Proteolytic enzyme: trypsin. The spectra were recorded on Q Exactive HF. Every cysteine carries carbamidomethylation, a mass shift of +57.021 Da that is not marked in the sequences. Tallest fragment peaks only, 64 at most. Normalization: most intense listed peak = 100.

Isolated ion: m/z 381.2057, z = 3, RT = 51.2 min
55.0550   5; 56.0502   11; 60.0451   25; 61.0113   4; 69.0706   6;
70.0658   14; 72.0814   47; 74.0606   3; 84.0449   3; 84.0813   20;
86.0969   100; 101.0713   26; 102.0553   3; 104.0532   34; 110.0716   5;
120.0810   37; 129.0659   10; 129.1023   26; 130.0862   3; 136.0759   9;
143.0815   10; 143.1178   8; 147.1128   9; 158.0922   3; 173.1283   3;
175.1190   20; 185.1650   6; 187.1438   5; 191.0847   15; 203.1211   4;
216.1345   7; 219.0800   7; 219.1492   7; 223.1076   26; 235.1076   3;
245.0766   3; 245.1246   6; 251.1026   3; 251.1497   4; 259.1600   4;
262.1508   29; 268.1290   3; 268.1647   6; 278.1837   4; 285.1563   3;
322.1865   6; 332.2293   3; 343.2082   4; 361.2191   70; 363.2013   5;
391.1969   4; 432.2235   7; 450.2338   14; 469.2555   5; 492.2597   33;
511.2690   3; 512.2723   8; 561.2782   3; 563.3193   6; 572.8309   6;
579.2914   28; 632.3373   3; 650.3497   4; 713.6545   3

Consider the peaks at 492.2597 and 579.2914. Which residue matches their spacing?
Observed 87.0317, residue mass 87.0320, matched to serine (S).

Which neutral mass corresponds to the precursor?
The m/z less the proton mass (1.00728), all multiplied by 3, is 1140.595 Da.

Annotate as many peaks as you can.
- immonium L/I, 86.0969
- y(3)+, 361.2191
- immonium V, 72.0814
- immonium F, 120.0810
- immonium M, 104.0532
- y(4)+, 492.2597
- y(2)+, 262.1508
- y(5)+, 579.2914
- a(1)+, 60.0451
- y(1)+, 175.1190
- immonium K-NH3, 84.0813
- internal SM-CO, 191.0847
- b(4)+, 450.2338
- internal SM, 219.0800
- b(2)+, 216.1345
- b(4)-H2O+, 432.2235
- b(5)+, 563.3193
- y(2)-NH3+, 245.1246
- b(3)+, 363.2013
- b(6)+, 650.3497
- b(7)++, 391.1969
- y(3)-H2O+, 343.2082
- y(1)-NH3+, 158.0922
- y(5)-H2O+, 561.2782
- internal FS, 235.1076
- b(6)-H2O+, 632.3373

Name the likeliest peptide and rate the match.
SKFSISMVSR
Confidence: near certain, 99%
Alternative assignments: n/a